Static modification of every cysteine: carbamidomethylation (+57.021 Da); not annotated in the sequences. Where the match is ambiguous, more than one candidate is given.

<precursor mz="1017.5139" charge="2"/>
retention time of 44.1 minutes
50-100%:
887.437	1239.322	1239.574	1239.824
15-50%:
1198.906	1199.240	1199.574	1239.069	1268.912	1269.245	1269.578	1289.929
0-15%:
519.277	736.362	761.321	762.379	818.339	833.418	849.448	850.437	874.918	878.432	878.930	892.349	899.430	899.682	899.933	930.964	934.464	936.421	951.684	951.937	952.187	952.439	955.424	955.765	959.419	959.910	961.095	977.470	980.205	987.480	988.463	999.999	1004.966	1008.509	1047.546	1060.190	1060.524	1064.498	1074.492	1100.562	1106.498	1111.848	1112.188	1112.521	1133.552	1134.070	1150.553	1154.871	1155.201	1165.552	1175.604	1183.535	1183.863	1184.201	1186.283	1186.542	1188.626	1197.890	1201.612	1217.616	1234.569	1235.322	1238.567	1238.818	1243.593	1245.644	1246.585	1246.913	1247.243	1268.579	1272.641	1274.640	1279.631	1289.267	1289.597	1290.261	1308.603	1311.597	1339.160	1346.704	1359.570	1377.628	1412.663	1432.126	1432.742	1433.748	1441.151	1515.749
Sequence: FLPEDGSLQLTAGWTGDVK
Est. probability: 0.90
Modifications: none
Molecular formula: C92H140N22O30
Calculated monoisotopic mass: 2033.0106 Da
Mass error: +1.3 ppm
Neutral mass: 2033.013 Da
Assigned peaks:
  519.277 y5
  762.379 y7
  833.418 y8
  934.464 y9
  1047.546 y10
  1175.604 y11
  1432.742 y14
  887.437 y17^2
  987.480 b9
  1100.562 b10
  1201.612 b11
  1272.641 b12
  1515.749 b14
  878.432 y17-H2O^2
  878.930 y17-NH3^2
  1008.509 parent-H2O^2
  1433.748 y14 iso1

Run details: Taxonomy: Staphylococcus aureus. Proteins were digested with trypsin. Instrument: LTQ Orbitrap; fragmentation: CID.